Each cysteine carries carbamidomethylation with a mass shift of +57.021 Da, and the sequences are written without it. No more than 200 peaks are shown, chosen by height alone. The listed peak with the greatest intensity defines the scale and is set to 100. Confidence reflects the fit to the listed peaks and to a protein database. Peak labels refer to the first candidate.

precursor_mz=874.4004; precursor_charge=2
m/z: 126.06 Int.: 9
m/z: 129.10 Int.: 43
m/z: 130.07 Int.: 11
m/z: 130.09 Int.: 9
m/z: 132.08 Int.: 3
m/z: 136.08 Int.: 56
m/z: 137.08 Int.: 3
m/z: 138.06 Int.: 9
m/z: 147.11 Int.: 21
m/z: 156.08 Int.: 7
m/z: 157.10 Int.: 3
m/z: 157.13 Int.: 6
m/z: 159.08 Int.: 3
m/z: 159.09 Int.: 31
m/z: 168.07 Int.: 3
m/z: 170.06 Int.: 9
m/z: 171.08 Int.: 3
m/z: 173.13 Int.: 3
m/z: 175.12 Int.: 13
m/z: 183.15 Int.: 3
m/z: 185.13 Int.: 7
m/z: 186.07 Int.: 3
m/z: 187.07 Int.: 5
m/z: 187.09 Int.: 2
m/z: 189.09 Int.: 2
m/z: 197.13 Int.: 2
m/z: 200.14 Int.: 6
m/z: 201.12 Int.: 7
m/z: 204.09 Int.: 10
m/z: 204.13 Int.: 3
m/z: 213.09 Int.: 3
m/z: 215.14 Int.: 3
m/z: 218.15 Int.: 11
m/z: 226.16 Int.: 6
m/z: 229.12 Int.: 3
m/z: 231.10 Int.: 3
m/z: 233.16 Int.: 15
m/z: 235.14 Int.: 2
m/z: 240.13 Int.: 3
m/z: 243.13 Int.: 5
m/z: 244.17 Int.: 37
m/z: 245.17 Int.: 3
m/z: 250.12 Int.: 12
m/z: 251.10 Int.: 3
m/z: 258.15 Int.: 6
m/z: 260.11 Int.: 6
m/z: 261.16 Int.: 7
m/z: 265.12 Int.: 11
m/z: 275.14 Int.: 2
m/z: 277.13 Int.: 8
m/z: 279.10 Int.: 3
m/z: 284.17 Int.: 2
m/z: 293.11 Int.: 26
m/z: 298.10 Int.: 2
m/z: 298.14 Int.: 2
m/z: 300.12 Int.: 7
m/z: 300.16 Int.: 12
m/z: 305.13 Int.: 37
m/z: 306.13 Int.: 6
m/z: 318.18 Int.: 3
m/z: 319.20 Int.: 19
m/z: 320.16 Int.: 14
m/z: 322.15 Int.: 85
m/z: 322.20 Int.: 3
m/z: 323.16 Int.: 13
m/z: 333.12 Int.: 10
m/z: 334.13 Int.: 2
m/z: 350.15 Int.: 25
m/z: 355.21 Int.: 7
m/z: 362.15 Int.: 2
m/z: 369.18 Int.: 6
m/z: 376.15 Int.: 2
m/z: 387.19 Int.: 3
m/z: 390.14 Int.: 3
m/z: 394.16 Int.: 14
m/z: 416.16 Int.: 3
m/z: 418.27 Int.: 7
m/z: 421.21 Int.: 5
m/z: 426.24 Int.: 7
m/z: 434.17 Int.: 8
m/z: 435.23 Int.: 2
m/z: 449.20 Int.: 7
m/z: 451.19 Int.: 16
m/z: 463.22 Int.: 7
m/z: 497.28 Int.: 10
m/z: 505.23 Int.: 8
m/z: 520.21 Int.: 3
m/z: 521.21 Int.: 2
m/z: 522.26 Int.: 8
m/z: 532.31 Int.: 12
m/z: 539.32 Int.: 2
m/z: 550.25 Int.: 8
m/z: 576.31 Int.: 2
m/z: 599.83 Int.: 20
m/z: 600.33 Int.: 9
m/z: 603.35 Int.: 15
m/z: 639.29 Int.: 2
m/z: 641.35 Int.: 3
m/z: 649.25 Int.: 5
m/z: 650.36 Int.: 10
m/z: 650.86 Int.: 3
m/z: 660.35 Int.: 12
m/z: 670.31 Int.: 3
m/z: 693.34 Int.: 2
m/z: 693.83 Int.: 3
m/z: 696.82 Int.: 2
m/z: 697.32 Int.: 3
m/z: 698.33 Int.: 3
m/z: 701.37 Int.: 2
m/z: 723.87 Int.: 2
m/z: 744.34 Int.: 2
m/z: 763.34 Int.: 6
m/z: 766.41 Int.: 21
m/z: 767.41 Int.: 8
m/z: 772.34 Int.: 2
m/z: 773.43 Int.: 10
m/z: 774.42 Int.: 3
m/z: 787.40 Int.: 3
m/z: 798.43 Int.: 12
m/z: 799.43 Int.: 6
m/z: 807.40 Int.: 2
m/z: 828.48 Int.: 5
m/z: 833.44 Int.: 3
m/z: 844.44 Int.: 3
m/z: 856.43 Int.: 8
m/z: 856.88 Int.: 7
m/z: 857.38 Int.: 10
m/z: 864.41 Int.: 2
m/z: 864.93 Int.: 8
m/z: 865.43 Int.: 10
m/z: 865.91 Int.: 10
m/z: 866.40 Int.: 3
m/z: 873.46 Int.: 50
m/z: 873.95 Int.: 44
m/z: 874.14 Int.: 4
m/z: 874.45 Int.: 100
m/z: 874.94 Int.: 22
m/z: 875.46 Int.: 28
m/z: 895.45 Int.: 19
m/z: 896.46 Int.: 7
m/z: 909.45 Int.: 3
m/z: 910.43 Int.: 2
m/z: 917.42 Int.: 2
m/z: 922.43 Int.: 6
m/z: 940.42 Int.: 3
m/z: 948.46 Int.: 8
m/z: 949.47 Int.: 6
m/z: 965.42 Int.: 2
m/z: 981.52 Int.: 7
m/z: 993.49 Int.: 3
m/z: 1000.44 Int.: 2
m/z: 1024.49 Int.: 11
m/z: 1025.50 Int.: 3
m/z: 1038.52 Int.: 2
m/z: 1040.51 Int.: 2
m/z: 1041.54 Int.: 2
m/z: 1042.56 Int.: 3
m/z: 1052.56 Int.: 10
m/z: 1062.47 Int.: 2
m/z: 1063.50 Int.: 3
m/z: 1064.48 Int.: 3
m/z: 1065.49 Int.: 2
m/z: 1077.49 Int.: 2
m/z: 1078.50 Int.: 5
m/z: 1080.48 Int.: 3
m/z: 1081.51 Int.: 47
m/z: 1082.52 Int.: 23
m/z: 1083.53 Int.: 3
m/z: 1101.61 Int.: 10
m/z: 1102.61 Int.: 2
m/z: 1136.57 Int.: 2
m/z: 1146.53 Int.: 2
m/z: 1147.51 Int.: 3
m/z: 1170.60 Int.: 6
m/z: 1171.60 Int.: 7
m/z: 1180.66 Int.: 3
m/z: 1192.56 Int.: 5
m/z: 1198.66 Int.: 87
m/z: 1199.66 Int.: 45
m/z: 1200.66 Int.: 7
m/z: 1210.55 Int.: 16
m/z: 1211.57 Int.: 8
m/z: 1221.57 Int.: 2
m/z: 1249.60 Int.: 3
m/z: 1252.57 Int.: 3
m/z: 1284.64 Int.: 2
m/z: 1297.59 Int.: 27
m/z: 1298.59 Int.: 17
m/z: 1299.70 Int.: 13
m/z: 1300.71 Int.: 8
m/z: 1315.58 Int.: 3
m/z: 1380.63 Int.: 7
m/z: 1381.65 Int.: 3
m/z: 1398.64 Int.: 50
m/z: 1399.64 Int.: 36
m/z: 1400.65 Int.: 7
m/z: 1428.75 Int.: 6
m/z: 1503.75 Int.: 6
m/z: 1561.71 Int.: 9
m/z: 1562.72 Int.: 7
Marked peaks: 129.10: y1-H2O; 130.09: y1-NH3; 136.08: Imm-Y; 137.08: Imm-Y isotope; 147.11: y1; 159.08: int(EG-CO); 159.09: Imm-W; 171.08: int(TS-H2O); 187.07: int(EG); 189.09: int(TS); 200.14: y2-H2O; 201.12: y2-NH3; 218.15: y2; 265.12: int(YT); 293.11: int(EY); 319.20: y3; 322.15: a2; 323.16: a2 isotope; 350.15: b2; 418.27: y4; 451.19: b3; 520.21: b4-H2O; 532.31: y5; 603.35: y6; 649.25: b5-H2O; 766.41: y7; 767.41: y7 isotope; 772.34: y14-H2O^2+; 895.45: y8; 896.46: y8 isotope; 1024.49: y9; 1025.50: y9 isotope; 1063.50: y10-H2O; 1064.48: y10-NH3; 1065.49: y10-NH3 isotope; 1081.51: y10; 1082.52: y10 isotope; 1210.55: y11; 1297.59: y12; 1298.59: y12 isotope; 1380.63: y13-H2O; 1398.64: y13; 1399.64: y13 isotope; 1400.65: y13 2nd isotope; 1561.71: y14; 1562.72: y14 isotope
Potential peptides:
#1 WYTSEGEEYANVTAK - 90%
Modified residues: none; Elemental formula: C78H110N18O28; Precursor error: +7.2 ppm; Intensity explained: 39%; Bonds covered: 14 of 14

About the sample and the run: The digest was prepared with trypsin.